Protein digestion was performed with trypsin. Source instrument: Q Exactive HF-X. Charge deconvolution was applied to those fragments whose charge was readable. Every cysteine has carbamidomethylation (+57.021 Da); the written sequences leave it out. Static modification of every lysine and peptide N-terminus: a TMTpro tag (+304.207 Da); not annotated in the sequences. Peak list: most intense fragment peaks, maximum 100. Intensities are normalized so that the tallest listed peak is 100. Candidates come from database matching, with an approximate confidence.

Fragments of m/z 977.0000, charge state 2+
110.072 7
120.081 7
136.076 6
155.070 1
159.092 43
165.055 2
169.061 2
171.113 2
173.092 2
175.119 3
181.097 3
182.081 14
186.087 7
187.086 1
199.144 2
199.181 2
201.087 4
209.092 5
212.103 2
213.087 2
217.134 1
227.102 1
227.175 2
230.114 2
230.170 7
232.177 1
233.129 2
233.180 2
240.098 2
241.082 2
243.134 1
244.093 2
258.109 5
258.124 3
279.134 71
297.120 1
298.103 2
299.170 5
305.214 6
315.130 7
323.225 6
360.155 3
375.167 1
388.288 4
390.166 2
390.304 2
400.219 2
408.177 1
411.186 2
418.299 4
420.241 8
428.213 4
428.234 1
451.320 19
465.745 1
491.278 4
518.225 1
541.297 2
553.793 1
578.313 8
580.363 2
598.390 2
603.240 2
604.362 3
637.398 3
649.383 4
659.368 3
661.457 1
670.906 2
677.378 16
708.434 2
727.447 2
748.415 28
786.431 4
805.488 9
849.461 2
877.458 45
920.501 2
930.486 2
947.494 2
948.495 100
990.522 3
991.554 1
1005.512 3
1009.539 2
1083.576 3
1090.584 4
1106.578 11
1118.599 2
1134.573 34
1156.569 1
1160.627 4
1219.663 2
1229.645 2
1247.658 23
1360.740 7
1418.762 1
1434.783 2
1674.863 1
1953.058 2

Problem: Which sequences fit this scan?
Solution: DASVAEAWLLGQEPY
Estimated probability: 0.99

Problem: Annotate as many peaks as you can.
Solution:
136.08: imm(Y)
159.09: imm(W)
171.11: VA internal
173.09: AE-CO internal
182.08: y1+
186.09: GQ internal
199.18: LL-CO internal
201.09: AE internal
209.09: EP-H2O internal
227.10: EP internal
227.18: LL internal
230.11: QE-CO internal
240.10: QE-H2O internal
258.11: QE internal
258.12: AW internal
279.13: y2+
297.12: GQE-H2O internal
299.17: LGQ internal
305.21: intact tag
315.13: GQE internal
390.17: y3-H2O+
408.18: y3+
420.24: b1+
428.21: LGQE internal
491.28: b2+
518.23: y4-H2O+
578.31: b3+
649.38: a4+
659.37: b4-H2O+
677.38: b4+
748.42: b5+
849.46: a6+
877.46: b6+
920.50: a7+
930.49: b7-H2O+
948.50: b7+
1005.51: y8+
1106.58: a8+
1134.57: b8+
1219.66: a9+
1229.65: b9-H2O+
1247.66: b9+
1360.74: b10+
1674.86: b13+

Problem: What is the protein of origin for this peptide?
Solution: Spectrin beta chain (LOC103066834, A0A9F2N7W4), residues 2024 to 2038.